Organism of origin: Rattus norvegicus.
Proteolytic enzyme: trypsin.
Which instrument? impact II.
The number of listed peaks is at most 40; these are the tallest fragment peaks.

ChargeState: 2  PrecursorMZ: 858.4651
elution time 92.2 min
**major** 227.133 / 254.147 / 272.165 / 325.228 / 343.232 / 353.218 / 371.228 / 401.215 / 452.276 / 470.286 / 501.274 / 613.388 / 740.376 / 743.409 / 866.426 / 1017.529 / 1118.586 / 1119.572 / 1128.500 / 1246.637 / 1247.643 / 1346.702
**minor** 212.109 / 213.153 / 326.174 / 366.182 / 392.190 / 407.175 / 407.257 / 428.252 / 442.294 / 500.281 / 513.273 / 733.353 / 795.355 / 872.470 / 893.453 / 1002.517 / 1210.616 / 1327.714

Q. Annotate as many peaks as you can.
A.
* 401.215 = y3 +EPR
* 500.281 = y4 +V
* 1017.529 = y8
* 1118.586 = y9 +T
* 1246.637 = y10 +Q
* 272.165 = b3 +GLT
* 371.228 = b4 +V
* 1327.714 = y11-18
* 254.147 = b3-18
* 353.218 = b4-18
* 343.232 = a4
* 428.252 = internal TVVQ

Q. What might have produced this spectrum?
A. GLTVVQTFQELVEPR (0.99)

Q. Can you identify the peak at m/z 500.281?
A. For m/z 500.281, the assignment is y4: the last 4 residues (VEPR), charge 1+.

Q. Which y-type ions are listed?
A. y3, y4, y8, y9 and y10.

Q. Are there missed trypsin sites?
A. Count: 0.

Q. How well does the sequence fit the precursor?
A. Using the theoretical m/z of 858.4700, one obtains an error of -5.7 ppm.